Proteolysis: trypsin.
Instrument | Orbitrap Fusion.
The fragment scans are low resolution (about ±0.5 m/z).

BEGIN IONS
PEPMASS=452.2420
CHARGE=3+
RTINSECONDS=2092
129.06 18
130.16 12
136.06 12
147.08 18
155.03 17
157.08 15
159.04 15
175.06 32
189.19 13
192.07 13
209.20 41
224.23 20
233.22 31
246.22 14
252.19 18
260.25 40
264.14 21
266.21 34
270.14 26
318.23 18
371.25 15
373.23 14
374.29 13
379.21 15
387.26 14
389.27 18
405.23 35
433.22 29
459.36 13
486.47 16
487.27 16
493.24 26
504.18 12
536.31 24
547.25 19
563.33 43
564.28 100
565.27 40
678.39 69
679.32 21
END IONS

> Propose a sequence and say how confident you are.
AHGINAIDGPYVK - high, 99%

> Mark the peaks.
136.06: imm(Y), 147.08: y1, 209.20: b2, 246.22: y2, 266.21: b3, 379.21: b4, 493.24: b5, 563.33: y5, 564.28: b6, 565.27: b6 isotope, 678.39: y6, 679.32: y6 isotope

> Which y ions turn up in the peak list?
y1, y2, y5 and y6.